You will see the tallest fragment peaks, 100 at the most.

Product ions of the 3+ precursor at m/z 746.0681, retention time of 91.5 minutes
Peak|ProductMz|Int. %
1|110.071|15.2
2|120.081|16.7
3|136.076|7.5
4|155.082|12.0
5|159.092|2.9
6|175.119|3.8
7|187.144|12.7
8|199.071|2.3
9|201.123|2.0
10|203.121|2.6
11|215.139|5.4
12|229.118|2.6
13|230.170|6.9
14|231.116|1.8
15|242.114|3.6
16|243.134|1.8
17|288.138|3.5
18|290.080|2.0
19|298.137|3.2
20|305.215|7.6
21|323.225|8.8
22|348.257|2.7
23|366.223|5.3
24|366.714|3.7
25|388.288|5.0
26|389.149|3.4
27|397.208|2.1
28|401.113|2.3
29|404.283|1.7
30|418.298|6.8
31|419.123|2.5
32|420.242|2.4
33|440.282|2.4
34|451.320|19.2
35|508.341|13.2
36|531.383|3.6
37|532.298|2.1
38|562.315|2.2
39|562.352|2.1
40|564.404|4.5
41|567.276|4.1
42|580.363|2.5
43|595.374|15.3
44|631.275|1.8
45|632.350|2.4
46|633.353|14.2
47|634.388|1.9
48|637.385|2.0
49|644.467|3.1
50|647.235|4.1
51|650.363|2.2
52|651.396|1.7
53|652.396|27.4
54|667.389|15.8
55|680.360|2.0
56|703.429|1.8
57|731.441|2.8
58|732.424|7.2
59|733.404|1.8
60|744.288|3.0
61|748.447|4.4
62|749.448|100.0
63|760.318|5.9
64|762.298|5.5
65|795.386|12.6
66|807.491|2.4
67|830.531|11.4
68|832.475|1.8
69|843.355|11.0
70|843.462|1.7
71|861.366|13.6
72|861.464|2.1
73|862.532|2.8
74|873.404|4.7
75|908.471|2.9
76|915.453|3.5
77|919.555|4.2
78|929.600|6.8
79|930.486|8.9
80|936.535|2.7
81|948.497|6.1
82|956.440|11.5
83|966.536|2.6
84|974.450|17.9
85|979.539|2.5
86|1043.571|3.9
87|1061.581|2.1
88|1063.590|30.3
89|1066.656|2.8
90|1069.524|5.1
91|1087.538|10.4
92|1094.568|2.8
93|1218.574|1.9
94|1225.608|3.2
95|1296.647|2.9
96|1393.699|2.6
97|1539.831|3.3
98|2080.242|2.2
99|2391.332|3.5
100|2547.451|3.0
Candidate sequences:
1. TIEEC[+57.0215]EVILMVGLPGSGK[+304.2071], probability 99%
Modified residues: carbamidomethylation on C5 and a TMTpro tag on K18
Calculated monoisotopic mass: 2235.1815 Da
Precursor mass error: +0.4 ppm
Cleavages seen: 13 of 17
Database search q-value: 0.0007
Protein match: Heterogeneous nuclear ribonucleoprotein U-like protein 2 (Hnrnpul2, A6HZV0)
Protein positions: 459-476
Residues whose order the peaks leave open: T1-I2, E3-E6
Marked peaks: int. PG = 155.082; a2 = 187.144; int. EV-CO = 201.123; int. MV-CO = 203.121; b2 = 215.139; int. EV = 229.118; int. MV = 231.116; int. PGS = 242.114; int. IE = 243.134; int. MVG = 288.138; int. EC[+57.0215] = 290.080; cleaved tag = 305.215; y5-H2O²⁺ = 366.223; y5-NH3²⁺ = 366.714; int. C[+57.0215]EV = 389.149; int. EEC[+57.0215]-H2O = 401.113; int. EEC[+57.0215] = 419.123; y1 = 451.320; y2 = 508.341; y3 = 595.374; y4-H2O = 634.388; y4 = 652.396; y5-H2O = 731.441; y5-NH3 = 732.424; b6-H2O = 744.288; y5 = 749.448; b6 = 762.298; b7-H2O = 843.355; b7 = 861.366; y6 = 862.532; y7 = 919.555; b8-H2O = 956.440; b8 = 974.450; b9-H2O = 1069.524; b9 = 1087.538; b10 = 1218.574

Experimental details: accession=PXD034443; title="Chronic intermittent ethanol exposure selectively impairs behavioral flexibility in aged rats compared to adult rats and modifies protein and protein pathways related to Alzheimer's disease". Source organism: Rattus norvegicus. The digest was prepared with trypsin. Acquisition instrument: Q Exactive HF.